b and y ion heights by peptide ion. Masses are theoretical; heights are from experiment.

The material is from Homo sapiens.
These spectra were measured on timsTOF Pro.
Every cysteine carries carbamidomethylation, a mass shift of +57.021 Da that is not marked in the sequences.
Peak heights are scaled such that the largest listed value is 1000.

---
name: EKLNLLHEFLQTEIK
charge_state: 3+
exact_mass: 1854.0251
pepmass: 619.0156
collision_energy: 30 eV
mz: [260.197, 309.676, 371.229, 424.753, 485.272, 489.274, 490.287, 504.274, 562.809, 572.803, 598.356, 618.346, 619.351, 629.346, 685.888, 711.440, 731.430, 733.904, 742.909, 799.451, 854.967, 863.499, 878.498, 977.541, 1007.541, 1144.600]
y: [441, 572, 388, 382, 316, 368, 329, 460, 237, 559, 342, 309, 1000, 520, 375, 533, 526, 460, 72, 447, 460, 408, 362, 401, 335, 72]
ann: ["y2", "y5++", "b3", "b7++", "b4", "b8++", "y4", "y8++", "b9++", "y9++", "b5", "y5", "b10++", "y10++", "y11++", "b6", "y6", "b12++", "y12++", "y13++", "b14++", "y14++", "y7", "b8", "y8", "y9"]

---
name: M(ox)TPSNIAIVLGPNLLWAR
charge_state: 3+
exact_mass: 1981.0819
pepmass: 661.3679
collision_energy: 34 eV
mz: [246.156, 346.143, 432.235, 435.253, 463.764, 545.319, 547.218, 658.404, 660.302, 731.339, 772.446, 844.423, 869.499, 926.521, 943.492, 1039.605, 1056.576, 1138.673, 1251.757]
y: [302, 296, 804, 439, 302, 428, 428, 492, 354, 862, 344, 428, 487, 1000, 228, 667, 190, 265, 206]
ann: ["y2", "b3", "y3", "y7++", "y8++", "y4", "b5", "y5", "b6", "b7", "y6", "b8", "y7", "y8", "b9", "y9", "b10", "y10", "y11"]

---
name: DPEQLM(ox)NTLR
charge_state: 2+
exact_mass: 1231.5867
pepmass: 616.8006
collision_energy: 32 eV
mz: [213.087, 288.203, 342.130, 389.251, 470.188, 503.294, 583.272, 650.329, 730.308, 763.413, 891.472]
y: [622, 305, 646, 927, 500, 281, 744, 1000, 171, 683, 573]
ann: ["b2", "y2", "b3", "y3", "b4", "y4", "b5", "y5", "b6", "y6", "y7"]

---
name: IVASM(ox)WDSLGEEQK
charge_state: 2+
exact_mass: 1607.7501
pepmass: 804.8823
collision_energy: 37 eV
mz: [213.160, 275.171, 284.197, 371.229, 404.214, 518.264, 533.257, 590.278, 703.362, 704.344, 790.394, 819.371, 905.421, 906.403, 1019.487, 1091.500, 1205.551, 1238.536, 1325.568, 1334.593, 1396.605, 1495.673]
y: [1000, 767, 933, 244, 244, 578, 444, 811, 467, 456, 844, 522, 689, 656, 111, 433, 233, 411, 367, 244, 278, 489]
ann: ["b2", "y2", "b3", "b4", "y3", "b5", "y4", "y5", "y6", "b6", "y7", "b7", "y8", "b8", "b9", "y9", "b11", "y10", "y11", "b12", "y12", "y13"]

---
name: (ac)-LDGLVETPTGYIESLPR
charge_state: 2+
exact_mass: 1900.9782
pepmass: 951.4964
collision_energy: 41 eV
mz: [271.129, 272.172, 328.150, 385.256, 441.234, 472.288, 540.303, 601.330, 669.345, 714.414, 770.393, 867.446, 934.499, 1132.600, 1233.647, 1362.690, 1461.758]
y: [176, 297, 541, 385, 1000, 419, 392, 406, 372, 648, 304, 344, 68, 277, 378, 358, 284]
ann: ["b2", "y2", "b3", "y3", "b4", "y4", "b5", "y5", "b6", "y6", "b7", "b8", "y8", "y10", "y11", "y12", "y13"]

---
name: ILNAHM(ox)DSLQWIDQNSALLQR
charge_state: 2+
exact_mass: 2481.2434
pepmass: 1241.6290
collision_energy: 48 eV
mz: [416.262, 529.346, 549.314, 687.415, 801.458, 811.377, 929.516, 1011.493, 1139.551, 1157.627]
y: [660, 840, 575, 415, 1000, 458, 436, 266, 511, 128]
ann: ["y3", "y4", "b5", "y6", "y7", "b7", "y8", "b9", "b10", "y10"]

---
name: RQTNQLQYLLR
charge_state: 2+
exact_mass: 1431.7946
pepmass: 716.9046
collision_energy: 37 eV
mz: [285.167, 288.203, 386.215, 401.287, 500.258, 564.350, 628.316, 692.409, 741.400, 805.493, 869.459, 1032.522, 1047.595, 1145.606, 1148.642, 1258.690, 1276.701]
y: [444, 444, 393, 667, 689, 311, 1000, 355, 593, 430, 763, 355, 333, 393, 81, 393, 185]
ann: ["b2", "y2", "b3", "y3", "b4", "y4", "b5", "y5", "b6", "y6", "b7", "b8", "y8", "b9", "y9", "b10", "y10"]